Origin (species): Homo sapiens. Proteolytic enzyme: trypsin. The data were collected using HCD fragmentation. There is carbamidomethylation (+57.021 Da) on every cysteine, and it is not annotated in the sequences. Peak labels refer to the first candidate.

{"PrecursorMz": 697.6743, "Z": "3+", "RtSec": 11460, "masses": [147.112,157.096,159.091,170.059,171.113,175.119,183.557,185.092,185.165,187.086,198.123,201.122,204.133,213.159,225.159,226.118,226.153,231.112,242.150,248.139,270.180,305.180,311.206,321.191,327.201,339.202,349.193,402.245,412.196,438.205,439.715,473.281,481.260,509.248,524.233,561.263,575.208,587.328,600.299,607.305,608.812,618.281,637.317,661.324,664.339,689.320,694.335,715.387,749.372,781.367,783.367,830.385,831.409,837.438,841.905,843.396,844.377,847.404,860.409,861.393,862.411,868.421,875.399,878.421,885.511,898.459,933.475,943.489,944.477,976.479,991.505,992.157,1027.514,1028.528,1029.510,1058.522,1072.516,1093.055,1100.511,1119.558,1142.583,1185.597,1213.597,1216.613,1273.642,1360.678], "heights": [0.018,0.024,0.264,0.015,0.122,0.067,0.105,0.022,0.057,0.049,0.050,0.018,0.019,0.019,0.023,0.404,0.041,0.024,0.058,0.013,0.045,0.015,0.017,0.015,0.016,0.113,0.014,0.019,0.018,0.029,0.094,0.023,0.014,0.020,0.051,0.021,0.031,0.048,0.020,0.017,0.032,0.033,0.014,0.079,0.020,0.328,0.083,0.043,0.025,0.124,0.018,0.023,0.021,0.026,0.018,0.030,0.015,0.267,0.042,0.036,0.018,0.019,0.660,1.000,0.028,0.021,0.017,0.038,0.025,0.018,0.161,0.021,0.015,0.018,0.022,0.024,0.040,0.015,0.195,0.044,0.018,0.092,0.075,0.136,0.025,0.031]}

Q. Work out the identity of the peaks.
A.
175.119 → y1 +R
524.233 → y4 +SMM
637.317 → y5 +L
694.335 → y6 +G
781.367 → y7 +S
878.421 → y8 +P
439.715 → y8 2+
991.505 → y9 +L
1119.558 → y10 +Q
1216.613 → y11 +P
608.812 → y11 2+
561.263 → b5
618.281 → b6 +G
689.320 → b7 +A
875.399 → b8 +W
438.205 → b8 2+
1100.511 → b10 +PQ
1213.597 → b11 +L
607.305 → b11 2+
860.409 → y8-H2O
861.393 → y8-NH3
600.299 → y11-NH3 2+
661.324 → a7
847.404 → a8
1072.516 → a10
1185.597 → a11
157.096 → int. PS-CO
185.092 → int. PS
198.123 → int. PQ-CO
201.122 → int. LS
226.118 → int. PQ
242.150 → int. QL
339.202 → int. PQL
412.196 → int. WPQ
159.091 → immonium W

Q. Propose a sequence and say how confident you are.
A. RSTSEGAWPQLPSGLSMMR
Assignment confidence: 0.99
Further peaks fit a co-eluting peptide: VAVIQFSDDPKVEFLLNAHSSKDEVQNAVQR, charge 5, m/z 697.56; its peaks: b2 171.113, b3 270.180, y3 402.245, y4 473.281, y5 587.328, y6 715.387, y8 943.489, y9 1058.522, y11 1273.642, y12 1360.678